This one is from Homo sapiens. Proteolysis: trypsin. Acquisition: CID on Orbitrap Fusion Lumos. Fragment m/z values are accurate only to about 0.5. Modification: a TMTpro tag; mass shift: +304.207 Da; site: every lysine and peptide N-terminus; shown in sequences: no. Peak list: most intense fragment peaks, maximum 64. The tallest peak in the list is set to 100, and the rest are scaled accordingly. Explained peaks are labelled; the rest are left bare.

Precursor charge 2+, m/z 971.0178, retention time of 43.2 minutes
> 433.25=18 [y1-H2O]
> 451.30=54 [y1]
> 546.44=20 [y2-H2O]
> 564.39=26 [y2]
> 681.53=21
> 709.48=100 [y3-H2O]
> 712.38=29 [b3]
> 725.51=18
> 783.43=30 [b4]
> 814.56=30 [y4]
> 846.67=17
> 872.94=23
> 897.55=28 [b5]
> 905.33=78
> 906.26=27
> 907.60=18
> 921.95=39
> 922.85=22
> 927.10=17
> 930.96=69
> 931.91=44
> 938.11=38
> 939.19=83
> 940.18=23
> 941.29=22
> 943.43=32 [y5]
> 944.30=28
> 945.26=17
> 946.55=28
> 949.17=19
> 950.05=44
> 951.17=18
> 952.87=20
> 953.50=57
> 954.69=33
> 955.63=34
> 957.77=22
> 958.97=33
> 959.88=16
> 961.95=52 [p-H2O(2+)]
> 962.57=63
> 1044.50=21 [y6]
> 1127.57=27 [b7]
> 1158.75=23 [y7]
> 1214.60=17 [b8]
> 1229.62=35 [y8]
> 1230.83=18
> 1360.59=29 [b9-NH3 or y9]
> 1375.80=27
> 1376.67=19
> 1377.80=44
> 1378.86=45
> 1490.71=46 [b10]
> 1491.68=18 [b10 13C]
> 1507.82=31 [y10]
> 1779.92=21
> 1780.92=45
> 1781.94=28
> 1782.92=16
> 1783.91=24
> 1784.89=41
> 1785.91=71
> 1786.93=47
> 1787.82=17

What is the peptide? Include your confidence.
EFMANTESYLK (very high, 99%)

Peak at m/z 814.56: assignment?
The peak at m/z 814.56 comes from y4, that is, the last 4 residues (SYLK), charge 1+.

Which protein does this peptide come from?
DNA replication complex GINS protein SLD5 (GINS4, Q9BRT9), residues 132 to 142.